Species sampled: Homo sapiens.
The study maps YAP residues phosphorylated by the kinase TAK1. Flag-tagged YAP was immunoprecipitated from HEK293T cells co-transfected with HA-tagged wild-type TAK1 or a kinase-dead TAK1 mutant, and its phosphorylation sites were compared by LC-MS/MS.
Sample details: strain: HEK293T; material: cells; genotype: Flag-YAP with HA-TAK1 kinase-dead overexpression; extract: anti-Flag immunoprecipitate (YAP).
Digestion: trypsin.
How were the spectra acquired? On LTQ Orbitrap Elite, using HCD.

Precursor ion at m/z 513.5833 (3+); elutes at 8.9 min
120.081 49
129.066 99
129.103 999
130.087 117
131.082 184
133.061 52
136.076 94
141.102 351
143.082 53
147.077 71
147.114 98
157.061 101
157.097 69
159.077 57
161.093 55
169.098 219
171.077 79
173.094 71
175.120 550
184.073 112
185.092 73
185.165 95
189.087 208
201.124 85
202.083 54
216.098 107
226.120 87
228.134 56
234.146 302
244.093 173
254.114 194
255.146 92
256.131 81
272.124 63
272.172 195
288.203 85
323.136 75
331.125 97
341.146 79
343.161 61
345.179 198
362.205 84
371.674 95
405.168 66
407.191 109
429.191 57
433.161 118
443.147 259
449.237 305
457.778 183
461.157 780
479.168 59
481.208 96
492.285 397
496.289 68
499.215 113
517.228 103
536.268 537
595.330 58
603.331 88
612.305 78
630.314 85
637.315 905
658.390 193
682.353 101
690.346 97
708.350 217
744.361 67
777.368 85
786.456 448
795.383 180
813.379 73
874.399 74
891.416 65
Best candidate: APSSSSLNSATSSQSK
Conf.: 0.99
Modifications: none
Molecular formula: C60H103N19O28
Calculated mass: 1537.7220 Da
Cleavages seen: 13 of 15
Source protein: DnaJ homolog subfamily C member 21 (DNAJC21, Q5F1R6)
Protein positions: 509-524
Taxon: Homo sapiens
What each peak is: y1-H2O 129.103, y1-NH3 130.087, a2 141.102, y1 147.114, b2 169.098, y3-NH3(2+) 173.094, a3 228.134, y2 234.146, internal PSS-H2O 254.114, b3 256.131, internal PSS 272.124, b4 343.161, y3-NH3 345.179, y3 362.205, y4 449.237, b6-H2O 499.215, b6 517.228, y5 536.268, b7-H2O 612.305, b7 630.314, y6 637.315, y7-H2O 690.346, y7 708.350, b8 744.361, y8-H2O 777.368, y8 795.383, b9-H2O 813.379, y9-H2O 891.416